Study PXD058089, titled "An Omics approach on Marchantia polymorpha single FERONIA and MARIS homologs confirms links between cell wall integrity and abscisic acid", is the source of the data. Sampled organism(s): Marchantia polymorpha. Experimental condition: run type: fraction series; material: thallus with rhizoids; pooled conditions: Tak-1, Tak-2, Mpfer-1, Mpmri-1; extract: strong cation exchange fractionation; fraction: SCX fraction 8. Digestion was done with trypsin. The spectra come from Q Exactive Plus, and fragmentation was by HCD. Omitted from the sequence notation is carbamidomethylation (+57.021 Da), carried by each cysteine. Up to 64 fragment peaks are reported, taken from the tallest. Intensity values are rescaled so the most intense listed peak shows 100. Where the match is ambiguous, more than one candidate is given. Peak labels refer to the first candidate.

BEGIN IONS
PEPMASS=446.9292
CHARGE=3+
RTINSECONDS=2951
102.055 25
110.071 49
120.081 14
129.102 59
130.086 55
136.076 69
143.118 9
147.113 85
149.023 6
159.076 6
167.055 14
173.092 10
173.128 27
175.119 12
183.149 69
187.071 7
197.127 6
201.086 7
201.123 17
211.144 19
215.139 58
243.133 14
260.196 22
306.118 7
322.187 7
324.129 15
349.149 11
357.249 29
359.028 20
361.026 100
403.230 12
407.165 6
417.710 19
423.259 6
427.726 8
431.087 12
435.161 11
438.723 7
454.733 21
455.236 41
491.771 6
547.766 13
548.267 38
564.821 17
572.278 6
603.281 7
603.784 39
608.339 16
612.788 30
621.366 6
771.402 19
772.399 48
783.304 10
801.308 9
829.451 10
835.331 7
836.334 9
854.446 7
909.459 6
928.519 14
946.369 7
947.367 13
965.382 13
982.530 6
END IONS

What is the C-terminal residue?
K (lysine).

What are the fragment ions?
y1 at 147.113 | y2 at 260.196 | y3 at 357.249 | y7 at 829.451 | y8 at 928.519 | y10++ at 564.821 | y11++ at 621.366 | b2 at 211.144 | b9 at 982.530 | b9++ at 491.771 | y1-H2O at 129.102 | y1-NH3 at 130.086 | a2 at 183.149

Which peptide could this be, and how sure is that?
PITVVSNRDPLK [confident]

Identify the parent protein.
Glyceraldehyde-3-phosphate dehydrogenase (AXG93_812s1060, A0A176VZ06), residues 163 to 174.